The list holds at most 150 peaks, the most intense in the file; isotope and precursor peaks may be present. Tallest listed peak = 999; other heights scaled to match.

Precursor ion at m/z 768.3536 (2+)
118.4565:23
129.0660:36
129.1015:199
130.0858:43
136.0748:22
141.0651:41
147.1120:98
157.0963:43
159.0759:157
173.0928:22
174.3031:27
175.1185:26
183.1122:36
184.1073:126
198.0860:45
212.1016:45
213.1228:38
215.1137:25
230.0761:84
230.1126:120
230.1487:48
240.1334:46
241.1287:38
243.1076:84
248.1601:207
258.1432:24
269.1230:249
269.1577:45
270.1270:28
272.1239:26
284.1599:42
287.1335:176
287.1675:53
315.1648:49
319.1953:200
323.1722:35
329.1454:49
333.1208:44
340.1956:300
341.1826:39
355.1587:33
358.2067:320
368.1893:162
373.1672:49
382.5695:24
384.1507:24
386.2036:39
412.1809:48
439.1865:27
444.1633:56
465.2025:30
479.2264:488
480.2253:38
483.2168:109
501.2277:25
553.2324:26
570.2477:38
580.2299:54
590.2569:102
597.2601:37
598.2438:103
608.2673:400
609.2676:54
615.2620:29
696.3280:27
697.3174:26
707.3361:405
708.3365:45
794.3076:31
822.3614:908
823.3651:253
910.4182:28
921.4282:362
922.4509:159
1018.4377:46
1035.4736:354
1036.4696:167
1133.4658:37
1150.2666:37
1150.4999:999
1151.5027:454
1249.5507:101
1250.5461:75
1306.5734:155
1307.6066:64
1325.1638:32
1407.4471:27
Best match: AGTGVDNVDVEC[+57.0215]ATK - 99%
Chemical formula: C61H102N18O26S; Calculated mass: 1534.6933 Da; Error: -0.4 ppm; Neutral mass: 1534.693 Da; Order not shown by the fragments: A1-G2
Explained peaks: 1150.50: y10, 822.36: y7, 479.23: y4, 1151.50: y10 13C, 707.34: y6, 608.27: y5, 921.43: y8, 1035.47: y9, 358.21: a5, 823.37: y7 13C, 269.12: b4-H2O, 248.16: y2, 319.20: y3, 129.10: y1-H2O, 287.13: b4, 1036.47: y9 13C, 368.19: b5-H2O, 159.08: int GT, 230.11: b3, 483.22: b6-H2O, 598.24: b7-NH3, 590.26: y5-H2O, 147.11: y1, 230.08: int DN, 444.16: int DNVD, 609.27: y5 13C, 315.16: int GTGV, 329.15: int VDN, 373.17: int TGVD, 230.15: y2-H2O, 240.13: int TGV-H2O, 1018.44: y9-NH3, 212.10: b3-H2O, 708.34: y6 13C, 333.12: int C[+57.0215]AT, 157.10: int GV, 130.09: y1-NH3, 141.07: int GT-H2O, 386.20: b5, 480.23: y4 13C, 597.26: b7-H2O, 1133.47: y10-NH3, 129.07: b2, 270.13: b4-H2O 13C, 910.42: b10-H2O, 696.33: b8-H2O, 272.12: int GVD, 697.32: b8-NH3, 501.23: b6, 258.14: int TGV, 173.09: int AT

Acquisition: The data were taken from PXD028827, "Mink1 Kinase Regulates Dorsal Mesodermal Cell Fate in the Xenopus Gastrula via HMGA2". Sampled organism(s): Xenopus tropicalis. Experimental condition: material: whole embryo lysate, soluble fraction; genotype: wild type; treatment: uninjected control; time: stage 10. Run on LTQ Orbitrap Elite.